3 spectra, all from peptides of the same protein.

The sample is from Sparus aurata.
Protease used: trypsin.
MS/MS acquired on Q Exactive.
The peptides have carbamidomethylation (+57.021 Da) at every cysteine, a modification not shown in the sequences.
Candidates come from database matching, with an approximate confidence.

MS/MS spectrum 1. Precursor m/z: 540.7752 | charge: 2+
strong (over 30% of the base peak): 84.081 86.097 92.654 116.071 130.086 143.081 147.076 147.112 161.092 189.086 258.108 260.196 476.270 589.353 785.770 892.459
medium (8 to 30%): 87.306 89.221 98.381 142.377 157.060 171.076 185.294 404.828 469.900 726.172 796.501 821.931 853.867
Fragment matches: y1 = 147.112, y2 = 260.196, y4 = 476.270, y5 = 589.353, y8 = 892.459, b2 = 189.086, y1-NH3 = 130.086, b2-H2O = 171.076, b3-H2O = 258.108, a2 = 161.092, K-NH3 immonium = 84.081, L/I immonium = 86.097
Assignment: TSSSELSELK - near certain, 99%

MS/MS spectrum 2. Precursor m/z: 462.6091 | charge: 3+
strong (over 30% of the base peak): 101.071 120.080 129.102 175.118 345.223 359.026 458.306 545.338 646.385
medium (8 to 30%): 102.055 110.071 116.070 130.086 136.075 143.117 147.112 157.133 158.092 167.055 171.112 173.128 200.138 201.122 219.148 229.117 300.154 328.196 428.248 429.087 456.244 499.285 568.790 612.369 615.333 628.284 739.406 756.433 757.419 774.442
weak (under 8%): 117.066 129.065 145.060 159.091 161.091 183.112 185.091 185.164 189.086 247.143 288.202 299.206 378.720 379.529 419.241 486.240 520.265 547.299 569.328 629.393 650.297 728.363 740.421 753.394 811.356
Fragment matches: y1 = 175.118, y2 = 288.202, y3 = 345.223, y4 = 458.306, y5 = 545.338, y6 = 646.385, y7 = 774.442, b2 = 200.138, b3 = 299.206, b4 = 428.248, b5 = 499.285, b6 = 612.369, b7 = 740.421, y1-NH3 = 158.092, y3-NH3 = 328.196, y7-H2O = 756.433, y7-NH3 = 757.419, y7-H2O^2+ = 378.720, b2-NH3 = 183.112, b9-NH3^2+ = 456.244, internal VEA = 300.154, Q immonium = 101.071, E immonium = 102.055
Assignment: AKVEALQTSIGIR - near certain, 99%

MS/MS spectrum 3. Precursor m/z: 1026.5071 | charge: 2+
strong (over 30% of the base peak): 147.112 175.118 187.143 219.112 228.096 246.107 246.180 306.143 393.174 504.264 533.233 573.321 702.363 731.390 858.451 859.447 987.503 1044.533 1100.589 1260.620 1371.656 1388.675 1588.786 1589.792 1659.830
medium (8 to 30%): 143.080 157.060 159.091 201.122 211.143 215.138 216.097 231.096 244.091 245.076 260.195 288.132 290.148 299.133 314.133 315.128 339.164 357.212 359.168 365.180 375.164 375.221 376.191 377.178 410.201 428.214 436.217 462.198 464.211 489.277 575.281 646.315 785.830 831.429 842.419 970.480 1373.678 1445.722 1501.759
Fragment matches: y1 = 147.112, y2 = 246.180, y3 = 375.221, y4 = 504.264, y6 = 731.390, y7 = 859.447, y8 = 987.503, y9 = 1100.589, y10 = 1260.620, y11 = 1388.675, y12 = 1501.759, y13 = 1588.786, y14 = 1659.830, b3 = 246.107, b4 = 393.174, b5 = 464.211, y3-H2O = 357.212, y7-NH3 = 842.419, y8-NH3 = 970.480, y11-NH3 = 1371.656, b2-H2O = 157.060, b3-H2O = 228.096, b4-H2O = 375.164, b6-H2O = 533.233, b7-H2O = 646.315, a4 = 365.180, a5 = 436.217, internal SI = 201.122, internal AF = 219.112, internal SAF-H2O = 288.132, internal AFA = 290.148, internal SAF = 306.143, internal SAFA = 377.178, y13 isotope = 1589.792
Assignment: SSAFASIQCLQQNLEEVK - near certain, 99%

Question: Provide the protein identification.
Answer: Keratin 99 (LOC115581206, A0A671TU92).

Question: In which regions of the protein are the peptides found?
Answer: AKVEALQTSIGIR (360-372), TSSSELSELK (378-387), SSAFASIQCLQQNLEEVK (398-415).

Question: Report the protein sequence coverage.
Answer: Covered: 41 of 524 residues = 8%.